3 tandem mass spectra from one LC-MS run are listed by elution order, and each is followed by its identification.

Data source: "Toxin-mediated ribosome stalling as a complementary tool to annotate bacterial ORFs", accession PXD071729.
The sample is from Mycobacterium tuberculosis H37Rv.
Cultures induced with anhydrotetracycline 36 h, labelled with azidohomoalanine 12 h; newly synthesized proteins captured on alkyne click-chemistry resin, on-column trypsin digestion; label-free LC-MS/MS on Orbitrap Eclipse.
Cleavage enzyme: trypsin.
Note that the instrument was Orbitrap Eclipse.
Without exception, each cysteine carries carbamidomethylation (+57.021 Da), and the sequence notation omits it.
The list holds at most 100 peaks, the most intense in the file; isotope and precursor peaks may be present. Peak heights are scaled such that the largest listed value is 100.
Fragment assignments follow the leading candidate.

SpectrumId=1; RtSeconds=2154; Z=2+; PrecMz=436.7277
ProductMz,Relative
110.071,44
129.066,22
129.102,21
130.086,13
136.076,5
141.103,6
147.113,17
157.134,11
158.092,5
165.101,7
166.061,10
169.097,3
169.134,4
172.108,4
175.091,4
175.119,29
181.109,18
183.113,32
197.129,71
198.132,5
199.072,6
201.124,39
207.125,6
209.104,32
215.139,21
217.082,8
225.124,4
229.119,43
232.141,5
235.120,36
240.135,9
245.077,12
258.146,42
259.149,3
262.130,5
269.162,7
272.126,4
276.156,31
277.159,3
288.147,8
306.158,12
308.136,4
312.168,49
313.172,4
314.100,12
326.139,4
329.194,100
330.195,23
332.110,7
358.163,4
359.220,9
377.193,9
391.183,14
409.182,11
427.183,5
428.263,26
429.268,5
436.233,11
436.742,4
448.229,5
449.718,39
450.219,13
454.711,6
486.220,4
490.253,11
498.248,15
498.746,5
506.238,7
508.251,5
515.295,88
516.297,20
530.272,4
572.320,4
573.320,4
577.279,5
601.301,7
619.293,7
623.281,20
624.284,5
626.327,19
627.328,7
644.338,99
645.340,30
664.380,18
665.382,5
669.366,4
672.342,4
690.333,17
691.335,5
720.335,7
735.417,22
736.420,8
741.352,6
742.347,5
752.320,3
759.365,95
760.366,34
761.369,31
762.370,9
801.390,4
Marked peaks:
158.092 y1-NH3
169.134 int. VP-CO
175.119 y1
197.129 int. VP
198.132 int. VP 13C
199.072 int. ES-H2O
201.124 a2
217.082 int. ES
229.119 b2
232.141 y2
245.077 int. DE
312.168 y3-NH3
313.172 y3-NH3 13C
314.100 int. DES-H2O
329.194 y3
330.195 y3 13C
332.110 int. DES
358.163 b3
427.183 b4-H2O
428.263 y4
429.268 y4 13C
515.295 y5
516.297 y5 13C
626.327 y6-H2O
627.328 y6-H2O 13C
644.338 y6
645.340 y6 13C
741.352 y7-H2O
759.365 y7
760.366 y7 13C
Peptide candidates: {"LDESVPGR": "99%"}
Modifications: none
Formula: C36H61N11O14
Precursor error: +1.0 ppm
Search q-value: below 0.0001
Species: Mycobacterium tuberculosis
Likely also present: EIAPHAAEVDEK/3 at m/z 436.89, with y1 147.113, y2 276.156, y3 391.183, y4 490.253, y5 619.293, y6 690.333, y7 761.369

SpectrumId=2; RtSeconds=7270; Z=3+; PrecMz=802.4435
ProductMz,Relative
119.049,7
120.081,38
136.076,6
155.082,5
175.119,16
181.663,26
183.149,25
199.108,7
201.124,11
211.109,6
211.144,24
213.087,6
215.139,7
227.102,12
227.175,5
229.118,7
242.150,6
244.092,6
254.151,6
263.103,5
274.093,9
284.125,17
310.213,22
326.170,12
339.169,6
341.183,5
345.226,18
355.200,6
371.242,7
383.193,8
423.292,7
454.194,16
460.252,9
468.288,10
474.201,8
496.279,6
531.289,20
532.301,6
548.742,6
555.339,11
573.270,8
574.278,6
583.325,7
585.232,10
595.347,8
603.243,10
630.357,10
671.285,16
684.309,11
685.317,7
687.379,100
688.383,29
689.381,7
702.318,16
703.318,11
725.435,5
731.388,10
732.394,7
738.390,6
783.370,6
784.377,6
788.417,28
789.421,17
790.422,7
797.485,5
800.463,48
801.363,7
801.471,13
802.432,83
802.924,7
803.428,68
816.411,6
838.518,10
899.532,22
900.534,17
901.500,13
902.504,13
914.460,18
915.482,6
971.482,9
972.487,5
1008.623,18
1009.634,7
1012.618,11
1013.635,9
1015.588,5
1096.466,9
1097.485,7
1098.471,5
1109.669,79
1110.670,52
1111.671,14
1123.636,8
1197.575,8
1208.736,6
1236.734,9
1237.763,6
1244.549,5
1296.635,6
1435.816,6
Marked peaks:
155.082 int. GP
175.119 y1
183.149 int. PL-CO
199.108 int. PE-CO
201.124 a2
211.109 b2-H2O
211.144 int. PL
227.102 int. PE
229.118 b2
244.092 int. GAD
284.125 int. GPE
310.213 int. VPL
326.170 int. PEV
339.169 b4-H2O
345.226 y3
383.193 int. GPEV
454.194 b5-H2O
460.252 y4
531.289 y5
555.339 y11(2+)
585.232 b6-H2O
603.243 b6
630.357 y6
684.309 b7-H2O
685.317 b7-H2O 13C
687.379 y7
688.383 y7 13C
689.381 y7 13C2
702.318 b7
703.318 b7 13C
783.370 b8-H2O
784.377 b8-H2O 13C
800.463 y8
801.471 y8 13C
899.532 y9
900.534 y9 13C
914.460 b9
971.482 b10
972.487 b10 13C
1012.618 y10
1109.669 y11
1110.670 y11 13C
1111.671 y11 13C2
1197.575 b12
1208.736 y12
Peptide candidates: {"EVGADMVVIGPEVPLVLGVADAVR": "99%"}
Modifications: none
Formula: C107H181N27O33S
Precursor error: +2.1 ppm
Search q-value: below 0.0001
Species: Mycobacterium tuberculosis

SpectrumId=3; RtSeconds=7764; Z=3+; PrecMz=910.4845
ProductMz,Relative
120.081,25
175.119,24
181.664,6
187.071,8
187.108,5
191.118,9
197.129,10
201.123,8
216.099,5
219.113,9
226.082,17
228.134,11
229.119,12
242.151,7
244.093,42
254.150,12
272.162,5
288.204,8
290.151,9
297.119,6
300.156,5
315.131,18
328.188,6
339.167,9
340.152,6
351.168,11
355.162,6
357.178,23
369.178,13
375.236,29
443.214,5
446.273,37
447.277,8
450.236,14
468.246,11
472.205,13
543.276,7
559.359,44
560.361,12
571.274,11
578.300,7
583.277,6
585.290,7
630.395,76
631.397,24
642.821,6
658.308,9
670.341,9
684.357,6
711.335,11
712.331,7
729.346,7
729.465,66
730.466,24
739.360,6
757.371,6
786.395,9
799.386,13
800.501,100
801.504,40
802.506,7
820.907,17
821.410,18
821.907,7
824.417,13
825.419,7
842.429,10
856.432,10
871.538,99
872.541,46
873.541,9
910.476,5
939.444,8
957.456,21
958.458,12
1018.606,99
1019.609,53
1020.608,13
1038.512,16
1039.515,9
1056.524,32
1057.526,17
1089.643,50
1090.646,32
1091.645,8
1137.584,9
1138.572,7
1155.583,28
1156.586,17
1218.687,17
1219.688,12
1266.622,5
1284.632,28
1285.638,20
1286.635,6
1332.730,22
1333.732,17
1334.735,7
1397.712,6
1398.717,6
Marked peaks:
120.081 F immonium
175.119 y1
187.071 b2
187.108 int. SV
191.118 int. AF-CO
201.123 int. IS
216.099 int. DQ-CO
219.113 int. AF
228.134 int. IN
229.119 int. LD
242.151 int. QL
244.093 int. DQ
272.162 a3
288.204 y2
290.151 int. AFA
297.119 int. NEA-H2O
300.156 b3
315.131 int. NEA
328.188 int. LDV
357.178 int. DQL
369.178 b4-H2O
375.236 y3
443.214 int. DVVE
446.273 y4
447.277 y4 13C
468.246 b5-H2O
472.205 int. DQLD
559.359 y5
560.361 y5 13C
583.277 b6-H2O
630.395 y6
631.397 y6 13C
711.335 b7-H2O
729.346 b7
729.465 y7
730.466 y7 13C
800.501 y8
801.504 y8 13C
802.506 y8 13C2
824.417 b8-H2O
825.419 b8-H2O 13C
842.429 b8
871.538 y9
872.541 y9 13C
873.541 y9 13C2
939.444 b9-H2O
957.456 b9
958.458 b9 13C
1018.606 y10
1019.609 y10 13C
1020.608 y10 13C2
1038.512 b10-H2O
1039.515 b10-H2O 13C
1056.524 b10
1057.526 b10 13C
1089.643 y11
1090.646 y11 13C
1091.645 y11 13C2
1137.584 b11-H2O
1138.572 b11-NH3
1155.583 b11
1156.586 b11 13C
1218.687 y12
1219.688 y12 13C
1266.622 b12-H2O
1284.632 b12
1285.638 b12 13C
1286.635 b12 13C2
1332.730 y13
1333.732 y13 13C
1334.735 y13 13C2
1397.712 b13
1398.717 b13 13C
Peptide candidates: {"EGISVDQLDVVEINEAFAAVALASIR": "99%"}
Modifications: none
Formula: C120H197N31O41
Precursor error: +1.2 ppm
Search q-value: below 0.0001
Species: Mycobacterium tuberculosis